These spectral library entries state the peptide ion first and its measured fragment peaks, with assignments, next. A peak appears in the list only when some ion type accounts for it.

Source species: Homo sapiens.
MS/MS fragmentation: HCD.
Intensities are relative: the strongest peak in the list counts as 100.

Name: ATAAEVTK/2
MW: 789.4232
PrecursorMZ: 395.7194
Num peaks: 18
129.103 2 y1-H2O
143.082 1 internal AA
145.098 35 a2
147.114 2 y1
155.082 10 b2-H2O
173.093 41 b2
226.119 9 b3-H2O
248.161 3 y2
272.124 2 internal AAE
309.679 3 y6 2+
347.231 5 y3
360.201 12 y7 2+
386.714 22 prec-H2O 2+
476.273 8 y4
547.311 28 y5
618.348 100 y6
701.390 2 y7-H2O
719.390 9 y7
Reliability: near certain

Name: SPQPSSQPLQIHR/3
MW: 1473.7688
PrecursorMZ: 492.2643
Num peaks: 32
110.071 17 imm. H
157.097 40 a2
167.082 6 b2-H2O
175.119 34 y1
185.092 44 b2
198.124 5 internal PQ-CO
216.098 9 internal SQ
226.118 23 internal PQ
312.178 20 y2
313.149 14 b3
339.203 8 internal QPL
382.232 33 y6 2+
400.183 16 internal QPSS
425.263 31 y3
437.750 10 y7-NH3 2+
497.234 8 b5
533.291 6 y9 2+
536.293 13 y4-NH3
553.320 77 y4
566.257 7 b6-H2O
573.308 6 y10-NH3 2+
581.819 46 y10 2+
584.271 7 b6
636.837 12 y11-H2O 2+
637.340 16 y11-NH3 2+
666.404 17 y5
694.311 13 b7-H2O
712.325 32 b7
746.433 6 y6-NH3
763.456 100 y6
978.548 9 y8
1065.572 10 y9
Reliability: very likely

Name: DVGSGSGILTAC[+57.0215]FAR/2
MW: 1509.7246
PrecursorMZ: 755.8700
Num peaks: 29
120.081 18 imm. F
145.061 9 internal GS
145.097 8 internal TA-CO
173.092 18 internal TA
175.119 18 y1
187.108 68 a2
197.129 7 internal LT-H2O
215.103 31 b2
215.139 7 internal LT
258.145 7 internal SGI
272.124 19 b3
289.115 7 internal GSGS
315.165 6 internal GSGI
359.156 6 b4
416.177 6 b5
542.220 10 b7-H2O
553.255 20 y4
560.234 6 b7
624.292 30 y5
655.308 8 b8-H2O
673.313 6 b8
725.340 65 y6
838.423 100 y7
951.507 20 y8
1008.529 47 y9
1095.564 23 y10
1152.585 36 y11
1239.615 17 y12
1296.640 26 y13
Reliability: near certain

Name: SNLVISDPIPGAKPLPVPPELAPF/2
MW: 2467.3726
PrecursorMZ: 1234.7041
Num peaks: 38
202.084 48 b2
226.120 5 internal PGA
263.141 76 y2
287.173 7 a3
315.168 100 b3
324.157 14 internal PPE
334.178 10 y3
354.216 14 internal PGAK
386.243 13 a4
397.210 10 b4-NH3
413.205 5 internal ISDP
414.238 83 b4
437.242 20 internal PPEL
499.326 7 a5
508.281 57 internal PPELA
510.298 9 b5-NH3
527.322 31 b5
564.355 16 internal PIPGAK
614.362 7 b6
711.373 7 b7-H2O
712.366 6 b7-NH3
729.376 11 b7
770.414 96 y7
826.435 6 b8
939.523 16 b9
966.539 7 y9
1176.685 9 y11
1286.751 5 y12-H2O
1304.776 6 y12
1529.885 56 y15
1530.887 62 y15 13C
1681.988 7 b17-NH3
1698.996 27 b17
1699.993 31 b17 13C
1740.029 30 y17
1741.026 41 y17 13C
1855.045 6 y18
2206.285 7 b22
Reliability: near certain

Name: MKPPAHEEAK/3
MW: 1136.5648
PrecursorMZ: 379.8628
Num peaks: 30
110.071 3 imm. H
129.102 100 y1-H2O
130.087 6 y1-NH3
147.113 7 y1
218.150 12 y2
243.117 2 b2-NH3
260.143 2 b2
266.151 2 internal PPA
306.157 3 internal PAH
307.151 4 y5 2+
329.183 3 y3-H2O
342.669 2 y6 2+
347.193 2 y3
391.196 21 y7 2+
396.151 2 internal HEE
403.209 4 internal PPAH
435.198 3 internal PAHE
439.722 21 y8 2+
458.224 2 y4-H2O
467.189 3 internal AHEE
476.236 4 y4
532.252 3 internal PPAHE
564.242 6 internal PAHEE
613.295 6 y5
635.279 5 internal PAHEEA
661.295 7 internal PPAHEE
684.332 8 y6
763.373 2 y7-H2O
781.385 25 y7
878.438 2 y8
Reliability: near certain

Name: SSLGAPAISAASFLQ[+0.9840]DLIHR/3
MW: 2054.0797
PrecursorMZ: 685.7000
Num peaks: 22
120.082 35 imm. F
147.076 9 a2
169.097 36 internal AP
171.113 10 internal LG
175.120 16 y1
226.121 8 internal GAP
227.176 8 internal LI
282.182 16 internal PAI
312.178 20 y2
345.177 11 b4
369.214 10 internal PAIS
653.377 14 y5
679.852 17 y12 2+
782.409 14 y6
811.444 16 y15-H2O 2+
820.444 100 y15 2+
895.499 43 y7
1042.562 20 y8
1129.603 64 y9
1200.618 21 y10
1271.676 42 y11
1358.700 55 y12
Reliability: near certain